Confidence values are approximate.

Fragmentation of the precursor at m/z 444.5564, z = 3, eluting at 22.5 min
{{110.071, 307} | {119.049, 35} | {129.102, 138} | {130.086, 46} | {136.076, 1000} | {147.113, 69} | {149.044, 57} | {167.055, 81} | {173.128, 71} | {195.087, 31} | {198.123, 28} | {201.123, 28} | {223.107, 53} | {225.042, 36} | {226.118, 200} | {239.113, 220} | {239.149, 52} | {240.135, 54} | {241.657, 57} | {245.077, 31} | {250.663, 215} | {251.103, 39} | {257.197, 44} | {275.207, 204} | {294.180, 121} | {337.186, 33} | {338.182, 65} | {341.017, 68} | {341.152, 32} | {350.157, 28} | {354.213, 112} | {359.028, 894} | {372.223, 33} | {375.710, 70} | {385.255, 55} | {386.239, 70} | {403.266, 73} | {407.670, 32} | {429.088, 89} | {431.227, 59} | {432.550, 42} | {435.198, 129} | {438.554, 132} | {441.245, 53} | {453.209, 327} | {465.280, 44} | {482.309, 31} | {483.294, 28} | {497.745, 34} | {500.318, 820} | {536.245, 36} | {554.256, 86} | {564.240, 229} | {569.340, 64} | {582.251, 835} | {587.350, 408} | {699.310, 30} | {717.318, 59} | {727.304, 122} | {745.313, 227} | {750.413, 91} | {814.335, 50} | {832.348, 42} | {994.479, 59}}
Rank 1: HTVDEYSPQKK - 0.99
Modifications: none
Theoretical neutral mass: 1330.6517 Da
Precursor error: -3.3 ppm
Organism: Homo sapiens
Precursor neutral mass: 1330.647 Da
Order not fixed by the main ion series: H1-T2
Interpreted peaks: 147.113 (y1), 275.207 (y2), 403.266 (y3), 500.318 (y4), 250.663 (y4++), 587.350 (y5), 294.180 (y5++), 750.413 (y6), 375.710 (y6++), 994.479 (y8), 497.745 (y8++), 239.113 (b2), 338.182 (b3), 453.209 (b4), 582.251 (b5), 745.313 (b6), 832.348 (b7), 129.102 (y1-H2O), 130.086 (y1-NH3), 257.197 (y2-H2O), 385.255 (y3-H2O), 386.239 (y3-NH3), 482.309 (y4-H2O), 483.294 (y4-NH3), 569.340 (y5-H2O), 431.227 (y7-H2O++), 435.198 (b4-H2O), 564.240 (b5-H2O), 727.304 (b6-H2O), 814.335 (b7-H2O), 407.670 (b7-H2O++), 554.256 (a5), 717.318 (a6), 438.554 (p-H2O+++), 173.128 (int(TV-CO)), 198.123 (int(PQ-CO)), 201.123 (int(TV)), 223.107 (int(YS-CO)), 226.118 (int(PQ)), 245.077 (int(DE)), 251.103 (int(YS)), 354.213 (int(PQK)), 441.245 (int(SPQK)), 110.071 (immonium H), 136.076 (immonium Y)

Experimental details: Sample from Homo sapiens. Enzyme: trypsin. MS/MS fragmentation: HCD.